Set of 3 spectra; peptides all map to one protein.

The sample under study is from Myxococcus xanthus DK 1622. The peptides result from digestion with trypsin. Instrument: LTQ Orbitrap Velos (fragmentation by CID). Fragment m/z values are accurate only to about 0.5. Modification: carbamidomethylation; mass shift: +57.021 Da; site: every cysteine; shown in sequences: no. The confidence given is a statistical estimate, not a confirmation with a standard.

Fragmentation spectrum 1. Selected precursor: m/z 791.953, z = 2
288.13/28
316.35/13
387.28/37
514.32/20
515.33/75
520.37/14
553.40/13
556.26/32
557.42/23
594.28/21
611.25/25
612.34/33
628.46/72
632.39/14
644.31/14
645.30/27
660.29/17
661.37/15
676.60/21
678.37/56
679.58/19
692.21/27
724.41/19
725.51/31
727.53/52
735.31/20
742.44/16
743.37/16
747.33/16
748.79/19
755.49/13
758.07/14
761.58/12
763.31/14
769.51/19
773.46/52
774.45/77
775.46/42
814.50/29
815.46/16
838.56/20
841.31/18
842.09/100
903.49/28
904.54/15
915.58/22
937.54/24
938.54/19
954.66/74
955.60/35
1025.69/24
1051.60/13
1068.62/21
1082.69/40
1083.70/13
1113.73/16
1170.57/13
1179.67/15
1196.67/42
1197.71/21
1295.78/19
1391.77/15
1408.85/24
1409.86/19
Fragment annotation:
387.28,y3+
515.33,y4+
628.46,y5+
727.53,y6+
954.66,y8+
1025.69,y9+
1082.69,y10+
692.21,y13++
742.44,b8+
1068.62,b11+
1295.78,b13+
1408.85,b14+
611.25,b7-H2O+
612.34,b7-NH3+
724.41,b8-H2O+
937.54,b10-H2O+
1051.60,b11-NH3+
1179.67,b12-NH3+
1391.77,b14-NH3+
288.13,a3+ or y2+
1196.67,y11+ or b12+
1083.70,y10+ iso1
1409.86,b14+ iso1
Putative IDs: {"SIDANGALNVLQVLR": "99%"}

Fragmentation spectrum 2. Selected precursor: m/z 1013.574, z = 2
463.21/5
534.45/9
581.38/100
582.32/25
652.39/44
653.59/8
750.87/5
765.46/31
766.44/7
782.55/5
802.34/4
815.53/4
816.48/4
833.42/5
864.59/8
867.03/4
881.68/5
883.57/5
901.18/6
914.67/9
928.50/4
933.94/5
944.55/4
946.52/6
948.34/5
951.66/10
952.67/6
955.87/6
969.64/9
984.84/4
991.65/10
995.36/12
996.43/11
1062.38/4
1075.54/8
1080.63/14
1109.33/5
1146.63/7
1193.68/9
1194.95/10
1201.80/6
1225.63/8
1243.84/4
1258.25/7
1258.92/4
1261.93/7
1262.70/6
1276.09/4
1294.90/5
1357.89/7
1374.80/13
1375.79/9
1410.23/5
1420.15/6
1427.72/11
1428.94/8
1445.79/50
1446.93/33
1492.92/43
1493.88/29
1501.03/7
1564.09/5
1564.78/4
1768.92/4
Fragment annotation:
581.38,y5+
652.39,y6+
765.46,y7+
864.59,y8+
951.66,y9+
1080.63,y10+
1193.68,y11+
1294.90,y12+
1492.92,y14+
782.55,y15++
463.21,b3+
534.45,b4+
833.42,b7+
946.52,b8+
1075.54,b9+
1374.80,b12+
1445.79,b13+
815.53,b7-H2O+
928.50,b8-H2O+
1427.72,b13-H2O+
582.32,y5+ iso1
653.59,y6+ iso1
766.44,y7+ iso1
952.67,y9+ iso1
1375.79,b12+ iso1
1446.93,b13+ iso1
1493.88,y14+ iso1
Putative IDs: {"WLYAPTTLESVIAPPLVR": "99%"}

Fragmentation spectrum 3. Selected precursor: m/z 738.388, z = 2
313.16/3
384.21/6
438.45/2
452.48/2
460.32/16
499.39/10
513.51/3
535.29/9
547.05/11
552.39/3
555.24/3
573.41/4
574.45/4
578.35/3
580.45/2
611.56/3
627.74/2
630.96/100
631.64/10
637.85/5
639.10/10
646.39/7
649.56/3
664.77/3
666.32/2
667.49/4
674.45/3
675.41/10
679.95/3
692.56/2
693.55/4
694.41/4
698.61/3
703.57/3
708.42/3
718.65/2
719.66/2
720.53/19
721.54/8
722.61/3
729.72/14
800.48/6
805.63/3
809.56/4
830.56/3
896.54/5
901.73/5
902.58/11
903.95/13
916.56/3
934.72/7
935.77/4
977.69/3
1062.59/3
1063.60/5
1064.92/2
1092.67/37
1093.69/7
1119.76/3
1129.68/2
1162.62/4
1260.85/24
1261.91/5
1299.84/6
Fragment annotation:
499.39,y4+
646.39,y5+
809.56,y6+
896.54,y7+
1092.67,y9+
547.05,y9++
1260.85,y11+
630.96,y11++
313.16,b3+
580.45,b6+
667.49,b7+
830.56,b8+
552.39,a6+
729.72,precursor-H2O++
1093.69,y9+ iso1
1261.91,y11+ iso1
Putative IDs: {"SQPAPVSYFPVQR": "99%"}

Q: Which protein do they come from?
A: Uncharacterized protein (MXAN_4641, Q1D3G6).

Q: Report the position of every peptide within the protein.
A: SQPAPVSYFPVQR (124-136), WLYAPTTLESVIAPPLVR (278-295), SIDANGALNVLQVLR (437-451).

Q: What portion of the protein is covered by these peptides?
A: The coverage comes to 46 of 533 residues, or 9%.